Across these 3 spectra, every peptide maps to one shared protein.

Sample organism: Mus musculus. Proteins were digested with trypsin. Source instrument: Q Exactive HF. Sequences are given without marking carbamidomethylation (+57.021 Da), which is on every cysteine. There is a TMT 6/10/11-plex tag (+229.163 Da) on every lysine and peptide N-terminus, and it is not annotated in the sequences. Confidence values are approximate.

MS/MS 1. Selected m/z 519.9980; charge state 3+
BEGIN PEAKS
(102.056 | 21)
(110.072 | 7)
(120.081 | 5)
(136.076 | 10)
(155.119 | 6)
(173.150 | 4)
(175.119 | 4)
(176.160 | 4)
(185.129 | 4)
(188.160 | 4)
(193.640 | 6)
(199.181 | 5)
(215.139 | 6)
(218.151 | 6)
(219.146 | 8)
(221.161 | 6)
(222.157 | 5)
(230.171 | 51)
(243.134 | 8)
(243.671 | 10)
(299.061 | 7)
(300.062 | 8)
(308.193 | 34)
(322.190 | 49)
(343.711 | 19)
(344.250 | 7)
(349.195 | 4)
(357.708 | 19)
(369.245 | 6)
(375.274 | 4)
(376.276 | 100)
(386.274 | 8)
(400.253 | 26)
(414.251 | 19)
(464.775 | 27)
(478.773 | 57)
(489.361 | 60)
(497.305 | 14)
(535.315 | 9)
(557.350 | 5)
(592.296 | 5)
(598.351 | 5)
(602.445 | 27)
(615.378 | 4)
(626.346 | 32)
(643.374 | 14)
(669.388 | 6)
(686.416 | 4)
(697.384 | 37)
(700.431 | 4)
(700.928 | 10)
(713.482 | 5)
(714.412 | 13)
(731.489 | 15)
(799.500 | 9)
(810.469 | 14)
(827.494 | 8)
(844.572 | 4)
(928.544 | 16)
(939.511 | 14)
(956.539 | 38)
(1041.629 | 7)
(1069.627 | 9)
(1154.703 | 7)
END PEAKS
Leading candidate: RQEALELIK
Certainty: confident
Peak annotations:
BEGIN PEAKS
(102.056 | 21) immonium E
(110.072 | 7) unknown
(120.081 | 5) unknown
(136.076 | 10) unknown
(155.119 | 6) unknown
(173.150 | 4) unknown
(175.119 | 4) unknown
(176.160 | 4) unknown
(185.129 | 4) internal AL
(188.160 | 4) unknown
(193.640 | 6) b1 2+
(199.181 | 5) unknown
(215.139 | 6) internal LE-CO
(218.151 | 6) unknown
(219.146 | 8) unknown
(221.161 | 6) unknown
(222.157 | 5) unknown
(230.171 | 51) intact tag
(243.134 | 8) internal LE
(243.671 | 10) unknown
(299.061 | 7) unknown
(300.062 | 8) unknown
(308.193 | 34) unknown
(322.190 | 49) b3 2+
(343.711 | 19) unknown
(344.250 | 7) unknown
(349.195 | 4) b4-NH3 2+
(357.708 | 19) b4 2+
(369.245 | 6) unknown
(375.274 | 4) unknown
(376.276 | 100) y1
(386.274 | 8) b1
(400.253 | 26) unknown
(414.251 | 19) b5 2+
(464.775 | 27) unknown
(478.773 | 57) b6 2+
(489.361 | 60) y2
(497.305 | 14) b2-NH3
(535.315 | 9) b7 2+
(557.350 | 5) unknown
(592.296 | 5) unknown
(598.351 | 5) unknown
(602.445 | 27) y3
(615.378 | 4) a3
(626.346 | 32) b3-NH3
(643.374 | 14) b3
(669.388 | 6) unknown
(686.416 | 4) a4
(697.384 | 37) b4-NH3
(700.431 | 4) unknown
(700.928 | 10) unknown
(713.482 | 5) y4-H2O
(714.412 | 13) b4
(731.489 | 15) y4
(799.500 | 9) a5
(810.469 | 14) b5-NH3
(827.494 | 8) b5
(844.572 | 4) y5
(928.544 | 16) a6
(939.511 | 14) b6-NH3
(956.539 | 38) b6
(1041.629 | 7) a7
(1069.627 | 9) b7
(1154.703 | 7) y8-H2O
END PEAKS

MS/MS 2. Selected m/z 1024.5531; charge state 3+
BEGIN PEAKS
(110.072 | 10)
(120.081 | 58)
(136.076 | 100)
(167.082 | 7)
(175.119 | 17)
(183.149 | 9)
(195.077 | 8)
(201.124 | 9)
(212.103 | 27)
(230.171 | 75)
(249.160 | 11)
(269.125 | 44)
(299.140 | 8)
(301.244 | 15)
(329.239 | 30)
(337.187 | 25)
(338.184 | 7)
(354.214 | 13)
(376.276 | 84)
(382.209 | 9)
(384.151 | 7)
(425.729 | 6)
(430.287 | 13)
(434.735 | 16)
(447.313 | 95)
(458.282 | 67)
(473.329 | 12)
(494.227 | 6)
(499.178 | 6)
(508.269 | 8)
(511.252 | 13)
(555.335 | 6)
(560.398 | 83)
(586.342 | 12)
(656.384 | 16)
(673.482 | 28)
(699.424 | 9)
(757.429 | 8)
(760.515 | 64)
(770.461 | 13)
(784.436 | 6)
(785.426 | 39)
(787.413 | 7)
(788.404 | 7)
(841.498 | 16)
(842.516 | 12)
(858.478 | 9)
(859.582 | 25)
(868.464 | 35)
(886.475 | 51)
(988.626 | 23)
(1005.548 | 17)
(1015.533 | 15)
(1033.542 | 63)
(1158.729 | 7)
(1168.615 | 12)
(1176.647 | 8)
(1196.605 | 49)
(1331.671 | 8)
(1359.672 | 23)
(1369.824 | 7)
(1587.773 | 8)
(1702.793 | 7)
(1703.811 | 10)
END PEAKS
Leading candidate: VEPTETFYYIDDPNGLEVSIIAK
Certainty: confident
Peak annotations:
BEGIN PEAKS
(110.072 | 10) unknown
(120.081 | 58) immonium F
(136.076 | 100) immonium Y
(167.082 | 7) unknown
(175.119 | 17) unknown
(183.149 | 9) unknown
(195.077 | 8) unknown
(201.124 | 9) internal SI
(212.103 | 27) internal PN
(230.171 | 75) intact tag
(249.160 | 11) unknown
(269.125 | 44) internal PNG
(299.140 | 8) unknown
(301.244 | 15) a1
(329.239 | 30) b1
(337.187 | 25) unknown
(338.184 | 7) unknown
(354.214 | 13) unknown
(376.276 | 84) y1
(382.209 | 9) internal PNGL
(384.151 | 7) internal DPNG
(425.729 | 6) unknown
(430.287 | 13) unknown
(434.735 | 16) unknown
(447.313 | 95) y2
(458.282 | 67) b2
(473.329 | 12) unknown
(494.227 | 6) unknown
(499.178 | 6) unknown
(508.269 | 8) unknown
(511.252 | 13) internal PNGLE
(555.335 | 6) b3
(560.398 | 83) y3
(586.342 | 12) unknown
(656.384 | 16) b4
(673.482 | 28) y4
(699.424 | 9) unknown
(757.429 | 8) a5
(760.515 | 64) y5
(770.461 | 13) unknown
(784.436 | 6) unknown
(785.426 | 39) b5
(787.413 | 7) unknown
(788.404 | 7) unknown
(841.498 | 16) unknown
(842.516 | 12) unknown
(858.478 | 9) a6
(859.582 | 25) y6
(868.464 | 35) b6-H2O
(886.475 | 51) b6
(988.626 | 23) y7
(1005.548 | 17) a7
(1015.533 | 15) b7-H2O
(1033.542 | 63) b7
(1158.729 | 7) y9
(1168.615 | 12) a8
(1176.647 | 8) unknown
(1196.605 | 49) b8
(1331.671 | 8) a9
(1359.672 | 23) b9
(1369.824 | 7) y11
(1587.773 | 8) b11
(1702.793 | 7) b12
(1703.811 | 10) b12 M+1
END PEAKS
Probably mixed in: VEQIAAIAQELNELDYHDAVNVNDR (3+), giving 175.119 y1, 586.342 b3, 699.424 b4, 770.461 b5, 787.413 y7, 841.498 b6

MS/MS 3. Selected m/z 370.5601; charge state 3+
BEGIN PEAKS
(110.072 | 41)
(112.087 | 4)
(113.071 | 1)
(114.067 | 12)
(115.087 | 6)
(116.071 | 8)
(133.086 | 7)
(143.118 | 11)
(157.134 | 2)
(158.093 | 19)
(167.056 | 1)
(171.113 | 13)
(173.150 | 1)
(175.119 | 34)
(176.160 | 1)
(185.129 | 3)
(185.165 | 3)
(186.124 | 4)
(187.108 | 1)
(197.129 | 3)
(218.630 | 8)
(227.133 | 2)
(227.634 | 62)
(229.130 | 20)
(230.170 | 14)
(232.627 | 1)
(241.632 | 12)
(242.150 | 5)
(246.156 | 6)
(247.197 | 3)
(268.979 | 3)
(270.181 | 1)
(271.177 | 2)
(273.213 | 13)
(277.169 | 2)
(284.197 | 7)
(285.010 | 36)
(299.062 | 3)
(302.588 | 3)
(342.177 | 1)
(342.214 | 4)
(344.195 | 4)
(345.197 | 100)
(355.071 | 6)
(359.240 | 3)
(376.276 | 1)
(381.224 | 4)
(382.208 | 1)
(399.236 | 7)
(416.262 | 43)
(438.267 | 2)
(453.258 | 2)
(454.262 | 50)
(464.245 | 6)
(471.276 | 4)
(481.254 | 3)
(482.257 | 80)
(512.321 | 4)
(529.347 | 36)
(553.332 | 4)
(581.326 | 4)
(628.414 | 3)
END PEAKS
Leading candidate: DHVLGLAR
Certainty: confident
Peak annotations:
BEGIN PEAKS
(110.072 | 41) immonium H
(112.087 | 4) immonium R-NH3
(113.071 | 1) unknown
(114.067 | 12) unknown
(115.087 | 6) unknown
(116.071 | 8) unknown
(133.086 | 7) unknown
(143.118 | 11) internal LG-CO
(157.134 | 2) internal LA-CO
(158.093 | 19) y1-NH3
(167.056 | 1) unknown
(171.113 | 13) internal LG
(173.150 | 1) unknown
(175.119 | 34) y1
(176.160 | 1) unknown
(185.129 | 3) internal LA
(185.165 | 3) unknown
(186.124 | 4) unknown
(187.108 | 1) unknown
(197.129 | 3) unknown
(218.630 | 8) unknown
(227.133 | 2) unknown
(227.634 | 62) unknown
(229.130 | 20) y2-NH3
(230.170 | 14) intact tag
(232.627 | 1) b2-H2O 2+
(241.632 | 12) b2 2+
(242.150 | 5) internal GLA
(246.156 | 6) y2
(247.197 | 3) unknown
(268.979 | 3) unknown
(270.181 | 1) internal VLG
(271.177 | 2) unknown
(273.213 | 13) unknown
(277.169 | 2) unknown
(284.197 | 7) internal LGL
(285.010 | 36) unknown
(299.062 | 3) unknown
(302.588 | 3) unknown
(342.177 | 1) unknown
(342.214 | 4) y3-NH3
(344.195 | 4) unknown
(345.197 | 100) b1
(355.071 | 6) unknown
(359.240 | 3) y3
(376.276 | 1) unknown
(381.224 | 4) unknown
(382.208 | 1) unknown
(399.236 | 7) y4-NH3
(416.262 | 43) y4
(438.267 | 2) unknown
(453.258 | 2) unknown
(454.262 | 50) a2
(464.245 | 6) b2-H2O
(471.276 | 4) unknown
(481.254 | 3) unknown
(482.257 | 80) b2
(512.321 | 4) y5-NH3
(529.347 | 36) y5
(553.332 | 4) a3
(581.326 | 4) b3
(628.414 | 3) y6
END PEAKS

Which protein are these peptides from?
Complement C3 (C3, P01027).